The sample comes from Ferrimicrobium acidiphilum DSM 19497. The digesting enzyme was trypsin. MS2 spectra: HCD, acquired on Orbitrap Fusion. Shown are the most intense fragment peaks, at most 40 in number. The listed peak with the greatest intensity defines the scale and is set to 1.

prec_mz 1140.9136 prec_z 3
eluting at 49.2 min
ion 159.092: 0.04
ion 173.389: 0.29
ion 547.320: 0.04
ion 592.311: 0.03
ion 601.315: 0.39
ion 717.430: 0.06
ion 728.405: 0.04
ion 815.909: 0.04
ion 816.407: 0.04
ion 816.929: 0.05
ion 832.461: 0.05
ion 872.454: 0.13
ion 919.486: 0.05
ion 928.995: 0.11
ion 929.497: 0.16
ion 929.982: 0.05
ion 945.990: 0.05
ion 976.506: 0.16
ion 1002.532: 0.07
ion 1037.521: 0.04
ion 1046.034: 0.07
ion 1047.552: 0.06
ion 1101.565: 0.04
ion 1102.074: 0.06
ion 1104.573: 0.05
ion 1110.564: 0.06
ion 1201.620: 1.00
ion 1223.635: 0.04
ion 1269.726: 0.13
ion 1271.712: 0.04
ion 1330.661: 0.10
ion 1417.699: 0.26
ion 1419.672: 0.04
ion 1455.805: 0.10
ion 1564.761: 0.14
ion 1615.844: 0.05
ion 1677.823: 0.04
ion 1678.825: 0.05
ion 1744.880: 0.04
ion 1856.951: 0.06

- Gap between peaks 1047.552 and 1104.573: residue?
  A difference of 57.021 is observed; it matches glycine (G), residue mass 57.021.

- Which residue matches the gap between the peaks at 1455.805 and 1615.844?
  The spacing of 160.039 matches cysteine (C) with carbamidomethylation, whose residue mass is 160.031.

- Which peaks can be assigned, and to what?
  547.320 y5, 717.430 y7 +VA, 832.461 y8 +D, 919.486 y9 +S, 976.506 y10 +G, 1047.552 y11 +A, 1104.573 y12 +G, 1201.620 y13 +P, 601.315 y13 2+, 1330.661 y14 +E, 1417.699 y15 +S, 1564.761 y16 +F, 1677.823 y17 +L, 1269.726 b11, 1455.805 b12 +W, 728.405 b12 2+, 1615.844 b13 +C(cam), 872.454 b14 2+ +Q, 1856.951 b15 +L, 928.995 b15 2+, 1002.532 b16 2+ +F, 1046.034 b17 2+ +S, 1110.564 b18 2+ +E, 592.311 y13-H2O 2+, 1037.521 b17-NH3 2+, 1101.565 b18-H2O 2+, 159.092 immonium W, 929.497 b15 2+ M+1, 1102.074 b18-H2O 2+ M+1, 1678.825 y17 M+1

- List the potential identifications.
  - LLRPLFTGEEIWC(cam)QLFSEPGAGSDVASLATR, 99%